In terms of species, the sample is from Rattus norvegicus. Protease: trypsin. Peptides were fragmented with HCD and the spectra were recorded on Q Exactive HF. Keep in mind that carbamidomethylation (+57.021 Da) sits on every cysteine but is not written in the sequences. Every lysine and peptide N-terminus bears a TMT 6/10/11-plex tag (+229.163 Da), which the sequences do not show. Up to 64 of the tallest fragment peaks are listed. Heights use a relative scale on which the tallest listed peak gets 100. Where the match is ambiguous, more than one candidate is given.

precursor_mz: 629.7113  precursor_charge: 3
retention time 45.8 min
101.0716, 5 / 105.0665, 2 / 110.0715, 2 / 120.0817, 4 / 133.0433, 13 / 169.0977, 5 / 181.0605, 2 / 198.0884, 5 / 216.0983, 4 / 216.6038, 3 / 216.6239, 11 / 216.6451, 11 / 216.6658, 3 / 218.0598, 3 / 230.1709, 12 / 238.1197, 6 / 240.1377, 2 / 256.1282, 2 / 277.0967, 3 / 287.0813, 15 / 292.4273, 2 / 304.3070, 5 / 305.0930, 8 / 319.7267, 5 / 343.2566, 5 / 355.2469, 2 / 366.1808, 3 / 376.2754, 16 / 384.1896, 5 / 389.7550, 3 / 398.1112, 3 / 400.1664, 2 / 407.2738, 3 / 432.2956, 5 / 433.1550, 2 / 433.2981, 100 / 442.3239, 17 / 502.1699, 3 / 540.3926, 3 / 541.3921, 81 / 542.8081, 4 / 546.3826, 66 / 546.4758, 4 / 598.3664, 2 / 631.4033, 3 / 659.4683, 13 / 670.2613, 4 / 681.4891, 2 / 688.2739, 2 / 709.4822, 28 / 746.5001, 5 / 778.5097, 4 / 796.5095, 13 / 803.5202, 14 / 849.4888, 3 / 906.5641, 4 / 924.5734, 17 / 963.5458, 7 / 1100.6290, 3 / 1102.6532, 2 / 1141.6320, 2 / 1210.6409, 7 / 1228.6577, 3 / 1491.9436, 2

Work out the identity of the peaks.
y1 376.2754
y2 433.2981
y3 546.3826
y4 659.4683
y5 746.5001
y6 803.5202
y7 963.5458
b1 343.2566
b2 442.3239
b3 541.3921
b5 709.4822
b6 796.5095
b7 924.5734
b9 1141.6320
b10 1228.6577
b6-18 778.5097
b7-18 906.5641
b10-18 1210.6409
a5 681.4891
PA internal 169.0977
SQ-18 internal 198.0884
SQ internal 216.0983
CG internal 218.0598
PAS-18 internal 238.1197
PAS internal 256.1282
CGS-18 internal 287.0813
CGS internal 305.0930
PASQ internal 384.1896
immonium Q 101.0716
immonium C(cam) 133.0433
cleaved tag 230.1709

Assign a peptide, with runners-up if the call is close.
LVVPASQCGSLIGK, firm

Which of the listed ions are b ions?
b1, b2, b3, b5, b6, b7, b9 and b10.

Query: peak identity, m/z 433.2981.
m/z 433.2981 = y2; the last 2 residues (GK), charge 1+.

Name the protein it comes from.
Poly(rC) binding protein 2 (Pcbp2, A0A8I6AP00), residues 102 to 115; it is shared, with other genes numbering 2.